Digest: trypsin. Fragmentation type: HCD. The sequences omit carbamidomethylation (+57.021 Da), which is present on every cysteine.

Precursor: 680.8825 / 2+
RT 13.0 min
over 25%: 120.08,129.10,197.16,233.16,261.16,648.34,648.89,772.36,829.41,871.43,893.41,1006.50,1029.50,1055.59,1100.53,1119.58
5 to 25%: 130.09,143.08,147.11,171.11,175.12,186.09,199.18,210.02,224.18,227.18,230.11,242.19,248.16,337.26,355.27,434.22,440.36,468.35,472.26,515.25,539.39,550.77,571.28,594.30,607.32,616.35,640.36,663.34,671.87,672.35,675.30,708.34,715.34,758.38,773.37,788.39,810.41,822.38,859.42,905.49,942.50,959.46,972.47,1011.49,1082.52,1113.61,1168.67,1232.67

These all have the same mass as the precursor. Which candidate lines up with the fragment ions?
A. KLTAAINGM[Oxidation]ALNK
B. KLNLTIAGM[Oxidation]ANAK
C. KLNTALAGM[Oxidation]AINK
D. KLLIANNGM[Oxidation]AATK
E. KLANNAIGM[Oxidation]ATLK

D fits best. Matching the b and y ions to the spectrum gives 5 for A, 4 for B, 5 for C, 13 for D and 4 for E.

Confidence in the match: almost certain, 99%
Identified fragments: 147.11 = y1 | 248.16 = y2 | 594.30 = y6 | 822.38 = y8 | 893.41 = y9 | 1006.50 = y10 | 1119.58 = y11 | 1232.67 = y12 | 242.19 = b2 | 355.27 = b3 | 468.35 = b4 | 539.39 = b5 | 1113.61 = b11 | 129.10 = y1-H2O | 130.09 = y1-NH3 | 758.38 = y8-CH4SO | 829.41 = y9-CH4SO | 942.50 = y10-CH4SO | 1055.59 = y11-CH4SO | 1168.67 = y12-CH4SO | 224.18 = b2-H2O | 337.26 = b3-H2O | 440.36 = a4 | 648.89 = p-CH4SO^2
Likely also present: FLAGTVGGSHGTEK, charge 2, m/z 680.85; its peaks: 261.16 = b2 | 434.22 = y4 | 571.28 = y5 | 715.34 = y7 | 772.36 = y8 | 871.43 = y9 | 972.47 = y10 | 1029.50 = y11 | 1100.53 = y12